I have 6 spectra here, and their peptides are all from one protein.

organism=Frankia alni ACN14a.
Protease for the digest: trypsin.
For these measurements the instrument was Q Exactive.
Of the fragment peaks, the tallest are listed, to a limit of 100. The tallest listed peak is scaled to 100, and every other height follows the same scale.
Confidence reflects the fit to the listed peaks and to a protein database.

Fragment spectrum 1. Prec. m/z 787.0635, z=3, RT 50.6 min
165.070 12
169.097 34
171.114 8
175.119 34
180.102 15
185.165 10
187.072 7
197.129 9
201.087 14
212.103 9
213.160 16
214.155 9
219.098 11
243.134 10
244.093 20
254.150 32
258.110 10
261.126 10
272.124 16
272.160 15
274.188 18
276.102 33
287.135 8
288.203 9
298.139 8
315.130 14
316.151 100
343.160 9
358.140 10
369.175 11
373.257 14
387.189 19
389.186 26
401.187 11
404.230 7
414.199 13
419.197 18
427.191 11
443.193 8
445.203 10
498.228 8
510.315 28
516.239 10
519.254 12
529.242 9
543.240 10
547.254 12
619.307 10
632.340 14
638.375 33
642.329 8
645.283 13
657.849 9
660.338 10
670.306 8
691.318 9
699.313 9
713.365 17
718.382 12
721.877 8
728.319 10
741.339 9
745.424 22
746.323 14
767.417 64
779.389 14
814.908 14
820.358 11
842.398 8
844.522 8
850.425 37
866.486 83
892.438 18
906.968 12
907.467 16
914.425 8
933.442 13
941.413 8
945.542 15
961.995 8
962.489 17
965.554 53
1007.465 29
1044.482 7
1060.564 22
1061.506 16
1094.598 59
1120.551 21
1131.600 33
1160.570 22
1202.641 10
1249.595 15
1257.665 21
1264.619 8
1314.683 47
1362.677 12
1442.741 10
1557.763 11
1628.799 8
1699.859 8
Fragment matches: y1 at 175.119; y2 at 274.188; y3 at 373.257; y4 at 510.315; y5 at 638.375; y6 at 767.417; y7 at 866.486; y8 at 965.554; y9 at 1094.598; y10 at 1257.665; y11 at 1314.683; y11^2 at 657.849; y12 at 1442.741; y12^2 at 721.877; y13 at 1557.763; y13^2 at 779.389; y14 at 1628.799; y14^2 at 814.908; y15^2 at 850.425; y16^2 at 906.968; b3 at 272.160; b4 at 419.197; b5 at 547.254; b6 at 660.338; y17-H2O^2 at 961.995; y17-NH3^2 at 962.489; b3-H2O at 254.150; b4-H2O at 401.187; b5-H2O at 529.242; b6-H2O at 642.329; b7-H2O at 713.365; int(AD) at 187.072; int(DQ) at 244.093; int(EQ) at 258.110; int(IM(ox)) at 261.126; int(M(ox)Q) at 276.102; int(ADQ) at 315.130; int(IM(ox)Q) at 389.186; y16^2 isotope at 907.467
Peptide call: ASIM(ox)QIAADQGYEVVEQHVVR
P(correct): 0.99
Likely also present: LVLEIDGETVTETR (2+), giving b2 at 213.160; y8 at 892.438; y9 at 1007.465; y10 at 1120.551; y11 at 1249.595; y12 at 1362.677

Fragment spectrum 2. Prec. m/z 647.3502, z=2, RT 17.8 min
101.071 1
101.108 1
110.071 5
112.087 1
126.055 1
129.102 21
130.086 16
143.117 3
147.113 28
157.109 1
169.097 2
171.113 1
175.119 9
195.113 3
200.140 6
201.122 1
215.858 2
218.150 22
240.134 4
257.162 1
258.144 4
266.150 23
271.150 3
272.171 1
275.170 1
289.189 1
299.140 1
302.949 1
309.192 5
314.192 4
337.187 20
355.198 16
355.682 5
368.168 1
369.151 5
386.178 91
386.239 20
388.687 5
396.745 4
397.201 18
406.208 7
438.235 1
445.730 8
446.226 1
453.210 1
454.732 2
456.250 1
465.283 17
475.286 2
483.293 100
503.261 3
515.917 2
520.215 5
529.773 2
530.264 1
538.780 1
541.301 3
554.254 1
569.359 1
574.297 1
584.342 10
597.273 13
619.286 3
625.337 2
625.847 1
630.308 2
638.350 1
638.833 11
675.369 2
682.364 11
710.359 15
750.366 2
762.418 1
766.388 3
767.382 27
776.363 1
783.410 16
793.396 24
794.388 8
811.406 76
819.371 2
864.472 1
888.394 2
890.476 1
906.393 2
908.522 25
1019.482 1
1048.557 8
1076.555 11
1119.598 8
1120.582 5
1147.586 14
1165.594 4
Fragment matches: y1 at 147.113; y2 at 218.150; y3 at 289.189; y4 at 386.239; y5 at 483.293; y6 at 584.342; y9 at 908.522; b2 at 271.150; b3 at 386.178; b5 at 597.273; b6 at 710.359; b6^2 at 355.682; b7 at 811.406; b7^2 at 406.208; b8^2 at 454.732; b9^2 at 503.261; b10 at 1076.555; b10^2 at 538.780; b11 at 1147.586; b11^2 at 574.297; y1-H2O at 129.102; y1-NH3 at 130.086; y2-H2O at 200.140; y2-NH3 at 201.122; y11-H2O at 1119.598; y11-NH3 at 1120.582; b3-H2O at 368.168; b3-NH3 at 369.151; b7-H2O at 793.396; b7-NH3 at 794.388; b7-H2O^2 at 397.201; b8-H2O^2 at 445.730; b8-NH3^2 at 446.226; b10-H2O^2 at 529.773; b10-NH3^2 at 530.264; a6 at 682.364; a7 at 783.410; a10 at 1048.557; precursor-H2O^2 at 638.350; precursor-NH3^2 at 638.833; int(PA) at 169.097; int(PP) at 195.113; int(PAA) at 240.134; int(PPA) at 266.150; int(PPAA) at 337.187; immonium K at 101.108; immonium R-NH3 at 112.087
Peptide call: RNDPNITPPAAK
P(correct): 0.99

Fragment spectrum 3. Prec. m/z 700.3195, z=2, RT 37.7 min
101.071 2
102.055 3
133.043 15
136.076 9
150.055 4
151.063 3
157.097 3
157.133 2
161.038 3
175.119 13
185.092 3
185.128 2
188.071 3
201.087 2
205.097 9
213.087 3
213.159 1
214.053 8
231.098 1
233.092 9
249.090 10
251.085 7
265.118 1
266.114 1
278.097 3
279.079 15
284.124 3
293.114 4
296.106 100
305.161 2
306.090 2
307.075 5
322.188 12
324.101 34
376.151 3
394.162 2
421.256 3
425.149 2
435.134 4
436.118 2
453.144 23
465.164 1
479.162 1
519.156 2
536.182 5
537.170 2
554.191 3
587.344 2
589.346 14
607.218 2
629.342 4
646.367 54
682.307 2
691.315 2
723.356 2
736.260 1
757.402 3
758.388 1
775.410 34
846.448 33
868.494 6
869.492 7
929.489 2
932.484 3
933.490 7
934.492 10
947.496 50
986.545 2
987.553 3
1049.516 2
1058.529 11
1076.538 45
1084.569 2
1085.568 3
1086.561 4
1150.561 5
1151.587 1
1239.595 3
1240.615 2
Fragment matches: y1 at 175.119; y2 at 322.188; y3 at 421.256; y5 at 589.346; y6 at 646.367; y7 at 775.410; y8 at 846.448; y9 at 947.496; y10 at 1076.538; y11 at 1239.595; b2 at 324.101; b3 at 453.144; b4 at 554.191; y2-NH3 at 305.161; y6-NH3 at 629.342; y7-H2O at 757.402; y7-NH3 at 758.388; y9-H2O at 929.489; y10-H2O at 1058.529; b2-H2O at 306.090; b3-H2O at 435.134; b4-H2O at 536.182; b5-H2O at 607.218; b6-H2O at 736.260; a1 at 133.043; a2 at 296.106; a3 at 425.149; precursor-H2O^2 at 691.315; int(AE) at 201.087; int(ET-H2O) at 213.087; int(ET) at 231.098; int(YE-CO) at 265.118; int(EGP-H2O) at 266.114; int(EGP) at 284.124; int(YE) at 293.114; int(YET-H2O) at 376.151; int(YET) at 394.162; immonium E at 102.055; immonium Y at 136.076
Peptide call: C(cam)YETAEGPAVFR
P(correct): 0.99

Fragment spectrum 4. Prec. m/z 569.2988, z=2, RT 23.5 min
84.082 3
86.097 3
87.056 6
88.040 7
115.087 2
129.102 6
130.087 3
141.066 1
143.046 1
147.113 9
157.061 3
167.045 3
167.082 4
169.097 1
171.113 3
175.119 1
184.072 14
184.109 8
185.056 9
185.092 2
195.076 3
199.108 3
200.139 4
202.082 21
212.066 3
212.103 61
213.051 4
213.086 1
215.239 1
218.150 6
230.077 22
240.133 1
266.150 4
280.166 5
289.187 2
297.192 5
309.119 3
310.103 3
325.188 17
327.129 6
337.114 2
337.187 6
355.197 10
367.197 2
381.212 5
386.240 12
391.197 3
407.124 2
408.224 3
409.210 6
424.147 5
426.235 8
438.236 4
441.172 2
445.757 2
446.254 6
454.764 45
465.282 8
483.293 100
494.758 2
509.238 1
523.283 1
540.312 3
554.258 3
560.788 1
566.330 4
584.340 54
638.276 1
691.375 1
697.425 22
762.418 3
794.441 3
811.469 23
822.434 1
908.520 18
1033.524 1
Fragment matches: y1 at 147.113; y2 at 218.150; y3 at 289.187; y4 at 386.240; y5 at 483.293; y6 at 584.340; y7 at 697.425; y8 at 811.469; y9 at 908.520; y9^2 at 454.764; b2 at 230.077; b3 at 327.129; b4 at 441.172; b5 at 554.258; y1-H2O at 129.102; y1-NH3 at 130.087; y2-H2O at 200.139; y6-H2O at 566.330; y8-NH3 at 794.441; y9-H2O^2 at 445.757; y9-NH3^2 at 446.254; b2-H2O at 212.066; b2-NH3 at 213.051; b3-H2O at 309.119; b3-NH3 at 310.103; b4-NH3 at 424.147; b6-NH3 at 638.276; a1 at 87.056; a2 at 202.082; precursor-NH3^2 at 560.788; int(PA) at 169.097; int(TP-CO) at 171.113; int(PN-CO) at 184.109; int(DP-CO) at 185.092; int(TP) at 199.108; int(PN) at 212.103; int(DP) at 213.086; int(PAA) at 240.133; int(PPA) at 266.150; int(PNI) at 325.188; int(PPAA) at 337.187; int(TPPA) at 367.197; int(PNIT) at 426.235; immonium K-NH3 at 84.082; immonium L/I at 86.097; immonium D at 88.040
Peptide call: NDPNITPPAAK
P(correct): 0.99

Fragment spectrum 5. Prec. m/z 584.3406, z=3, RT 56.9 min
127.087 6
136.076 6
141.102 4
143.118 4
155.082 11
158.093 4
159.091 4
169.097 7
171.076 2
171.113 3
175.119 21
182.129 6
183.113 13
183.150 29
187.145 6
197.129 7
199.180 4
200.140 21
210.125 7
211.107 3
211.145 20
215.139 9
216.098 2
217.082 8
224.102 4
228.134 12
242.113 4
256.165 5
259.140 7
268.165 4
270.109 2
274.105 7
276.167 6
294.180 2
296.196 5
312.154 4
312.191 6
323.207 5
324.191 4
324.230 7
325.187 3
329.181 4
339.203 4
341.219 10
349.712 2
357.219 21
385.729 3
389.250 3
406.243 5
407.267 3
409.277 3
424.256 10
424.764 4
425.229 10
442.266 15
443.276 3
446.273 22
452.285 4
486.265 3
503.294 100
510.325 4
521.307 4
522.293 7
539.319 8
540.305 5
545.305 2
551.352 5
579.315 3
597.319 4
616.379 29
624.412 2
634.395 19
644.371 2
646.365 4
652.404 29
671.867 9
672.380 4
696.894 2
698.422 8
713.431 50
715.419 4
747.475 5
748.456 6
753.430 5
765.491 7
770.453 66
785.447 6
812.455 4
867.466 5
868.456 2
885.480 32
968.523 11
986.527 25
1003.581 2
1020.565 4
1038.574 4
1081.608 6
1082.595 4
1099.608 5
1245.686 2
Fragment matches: y1 at 175.119; y2 at 276.167; y3 at 389.250; y4 at 446.273; y5 at 503.294; y6 at 616.379; y7 at 713.431; y7^2 at 357.219; y8 at 770.453; y8^2 at 385.729; y9 at 885.480; y10 at 986.527; y11 at 1099.608; b2 at 228.134; b3 at 341.219; b4 at 442.266; b5 at 539.319; b6 at 652.404; b7 at 765.491; b10 at 1038.574; y1-NH3 at 158.093; y2-NH3 at 259.140; y5-NH3 at 486.265; y8-NH3 at 753.430; y9-H2O at 867.466; y9-NH3 at 868.456; y10-H2O at 968.523; y11-H2O at 1081.608; y11-NH3 at 1082.595; y14-H2O^2 at 696.894; b2-H2O at 210.125; b2-NH3 at 211.107; b3-H2O at 323.207; b3-NH3 at 324.191; b4-H2O at 424.256; b5-H2O at 521.307; b5-NH3 at 522.293; b6-H2O at 634.395; b7-H2O at 747.475; b7-NH3 at 748.456; b10-H2O at 1020.565; a2 at 200.140; a6 at 624.412; int(GP-CO) at 127.087; int(LG-CO) at 143.118; int(GP) at 155.082; int(LG) at 171.113; int(PL-CO) at 183.150; int(IT-CO) at 187.145; int(IT-H2O) at 197.129; int(PL) at 211.145; int(IT) at 215.139; int(TD) at 217.082; int(GPL) at 268.165; int(DGP) at 270.109; int(TDG) at 274.105; int(ITP-H2O) at 294.180; int(ITP) at 312.191; int(PLL) at 324.230; int(GPLG) at 325.187; int(GGIT) at 329.181; int(PLLTD) at 540.305
Peptide call: QVITPLLTDGPLGGITR
P(correct): 0.99

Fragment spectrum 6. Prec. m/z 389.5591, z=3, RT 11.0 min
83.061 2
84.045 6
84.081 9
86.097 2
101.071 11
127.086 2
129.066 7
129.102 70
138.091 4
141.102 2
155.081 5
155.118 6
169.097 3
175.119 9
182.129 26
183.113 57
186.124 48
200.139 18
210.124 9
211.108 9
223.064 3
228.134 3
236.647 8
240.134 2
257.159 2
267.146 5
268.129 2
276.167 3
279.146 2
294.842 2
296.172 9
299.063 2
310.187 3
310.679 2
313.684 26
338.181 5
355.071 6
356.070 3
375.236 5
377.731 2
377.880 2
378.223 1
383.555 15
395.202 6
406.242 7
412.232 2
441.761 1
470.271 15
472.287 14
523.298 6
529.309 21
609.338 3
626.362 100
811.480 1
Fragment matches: y1 at 175.119; y2 at 276.167; y3 at 375.236; y4 at 472.287; y4^2 at 236.647; y5 at 529.309; y6 at 626.362; y6^2 at 313.684; y7^2 at 377.731; y8 at 811.480; y8^2 at 406.242; y9^2 at 441.761; y9^3 at 294.842; y10^2 at 470.271; b2 at 228.134; y6-NH3 at 609.338; b2-H2O at 210.124; b2-NH3 at 211.108; b3-H2O at 267.146; b3-NH3 at 268.129; b4-H2O at 338.181; b5-H2O at 395.202; b6-H2O at 523.298; b7-H2O^2 at 310.679; a1 at 101.071; a2 at 200.139; a3 at 257.159; precursor-H2O^3 at 383.555; int(PG-CO) at 127.086; int(GA) at 129.066; int(PG) at 155.081; int(GK) at 186.124; immonium Q-NH3 at 84.045; immonium K-NH3 at 84.081
Peptide call: QVGAGKPGPVTR
P(correct): 0.99

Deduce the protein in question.
Branched-chain-amino-acid aminotransferase (ilvE, Q0RDJ5).

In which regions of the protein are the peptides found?
CYETAEGPAVFR (32-43), RNDPNITPPAAK (138-149), NDPNITPPAAK (139-149), QVITPLLTDGPLGGITR (196-212), ASIMQIAADQGYEVVEQHVVR (213-233), QVGAGKPGPVTR (261-272).

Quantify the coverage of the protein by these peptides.
Coverage = 74/298 residues = 25%.